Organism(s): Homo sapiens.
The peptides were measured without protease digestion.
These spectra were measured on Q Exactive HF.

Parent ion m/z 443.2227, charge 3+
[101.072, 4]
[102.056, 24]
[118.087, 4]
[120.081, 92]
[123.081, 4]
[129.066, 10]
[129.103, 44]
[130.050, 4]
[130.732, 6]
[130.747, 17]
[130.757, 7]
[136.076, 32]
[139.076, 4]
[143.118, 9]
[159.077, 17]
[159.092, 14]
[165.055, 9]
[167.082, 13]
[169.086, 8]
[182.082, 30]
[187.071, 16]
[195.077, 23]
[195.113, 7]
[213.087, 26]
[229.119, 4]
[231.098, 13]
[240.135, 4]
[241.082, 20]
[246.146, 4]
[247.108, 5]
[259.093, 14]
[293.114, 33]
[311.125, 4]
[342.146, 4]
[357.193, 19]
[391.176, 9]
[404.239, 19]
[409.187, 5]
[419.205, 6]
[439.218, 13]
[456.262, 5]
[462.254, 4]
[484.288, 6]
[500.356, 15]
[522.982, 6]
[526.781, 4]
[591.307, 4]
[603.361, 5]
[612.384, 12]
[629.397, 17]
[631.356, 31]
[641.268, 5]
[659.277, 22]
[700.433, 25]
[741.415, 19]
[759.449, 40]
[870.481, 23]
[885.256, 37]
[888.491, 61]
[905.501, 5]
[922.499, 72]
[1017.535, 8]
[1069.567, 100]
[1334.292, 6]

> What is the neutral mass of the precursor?
1326.646 Da, calculated as (m/z − 1.00728) × 3.

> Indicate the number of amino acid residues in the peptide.
10 residues in total.

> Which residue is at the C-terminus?
Tyrosine, i.e. Y.

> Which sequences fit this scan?
EEFDRLVKEY
How sure: high
Competing matches: n/a

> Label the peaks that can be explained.
182.082	y1 +Y
311.125	y2 +E
439.218	y3 +K
404.239	y6++ +RLV
922.499	y7 +D
1069.567	y8 +F
357.193	y8+++
259.093	b2 +EE
1017.535	b8
293.114	y2-H2O
241.082	b2-H2O
659.277	b5-H2O
102.056	a1
231.098	a2
419.205	internal FDR
484.288	internal DRLV
120.081	imm. F
136.076	imm. Y